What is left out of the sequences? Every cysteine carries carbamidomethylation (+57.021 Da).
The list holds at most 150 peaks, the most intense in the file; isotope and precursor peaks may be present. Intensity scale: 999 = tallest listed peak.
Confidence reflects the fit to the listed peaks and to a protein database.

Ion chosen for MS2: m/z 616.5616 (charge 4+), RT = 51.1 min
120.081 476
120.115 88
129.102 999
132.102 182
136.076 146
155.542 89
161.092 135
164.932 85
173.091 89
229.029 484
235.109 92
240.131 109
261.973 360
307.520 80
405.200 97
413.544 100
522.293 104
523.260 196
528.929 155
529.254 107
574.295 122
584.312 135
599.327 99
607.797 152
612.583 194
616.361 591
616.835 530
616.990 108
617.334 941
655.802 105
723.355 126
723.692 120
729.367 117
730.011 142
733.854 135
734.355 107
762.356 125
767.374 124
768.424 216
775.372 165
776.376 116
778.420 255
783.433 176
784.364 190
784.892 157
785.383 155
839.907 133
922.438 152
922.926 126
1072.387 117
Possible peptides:
* KEGTKEAHDRAENTQFVKDFL - highly likely
Calculated mass: 2462.2190 Da
Mass error: -0.7 ppm
Backbone bonds with an ion: 5 of 20
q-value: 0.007
Protein match: Heme oxygenase 2 (HMOX2, P30519)
Position in protein: 38-58
Marked peaks:
* 132.10 = y1
* 522.29 = y4
* 768.42 = y6
* 733.85 = b13²⁺
* 784.36 = b14²⁺
* 523.26 = b14³⁺
* 240.13 = b2-H2O
* 775.37 = b14-H2O²⁺
* 839.91 = b15-NH3²⁺
* 120.08 = Imm-F
* 734.36 = b13²⁺ iso1

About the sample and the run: The biological source of the sample is Homo sapiens. Recorded for this sample: material: frontal cortex; clinical group: Alzheimer's disease. Digestion protease: Lys-N. Run on Orbitrap Eclipse, fragmented with HCD.